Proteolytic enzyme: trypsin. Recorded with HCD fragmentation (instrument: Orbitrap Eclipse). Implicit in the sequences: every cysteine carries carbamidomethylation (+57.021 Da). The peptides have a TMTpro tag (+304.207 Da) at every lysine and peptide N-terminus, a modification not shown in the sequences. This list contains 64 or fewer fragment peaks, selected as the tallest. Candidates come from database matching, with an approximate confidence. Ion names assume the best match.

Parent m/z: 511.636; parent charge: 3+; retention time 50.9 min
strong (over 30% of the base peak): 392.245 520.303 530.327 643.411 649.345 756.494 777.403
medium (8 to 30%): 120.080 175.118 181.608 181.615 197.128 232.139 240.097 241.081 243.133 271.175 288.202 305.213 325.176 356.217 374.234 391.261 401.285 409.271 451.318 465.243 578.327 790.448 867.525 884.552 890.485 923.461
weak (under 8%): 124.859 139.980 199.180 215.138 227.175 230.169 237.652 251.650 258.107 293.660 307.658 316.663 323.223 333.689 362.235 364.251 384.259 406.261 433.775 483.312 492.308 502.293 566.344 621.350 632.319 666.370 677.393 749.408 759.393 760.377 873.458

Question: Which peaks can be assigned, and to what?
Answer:
643.411,y5
777.403,b4
520.303,b2
756.494,y6
530.327,y4
649.345,b3
392.245,b1
401.285,y3
175.118,y1
305.213,cleaved tag
356.217,int ILE
243.133,int LE
884.552,y7
867.525,y7-NH3
240.097,int QE-H2O
271.175,y2-NH3
890.485,b5
288.202,y2
621.350,a3
492.308,a2
215.138,int LE-CO
749.408,a4
199.180,int IL-CO
632.319,b3-NH3
227.175,int IL
502.293,b2-H2O
760.377,b4-NH3
258.107,int QE
384.259,y3-NH3
433.775,y7-H2O(2+)
759.393,b4-H2O
364.251,a1
873.458,b5-NH3

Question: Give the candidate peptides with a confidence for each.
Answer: SQEQILEILR 0.99

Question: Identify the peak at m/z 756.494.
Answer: Peak m/z 756.494 -> y6: the last 6 residues (ILEILR), charge 1+.

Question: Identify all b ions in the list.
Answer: b1, b2, b3, b4 and b5.

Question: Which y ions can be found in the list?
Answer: y1, y2, y3, y4, y5, y6 and y7.

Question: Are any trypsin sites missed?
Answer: None.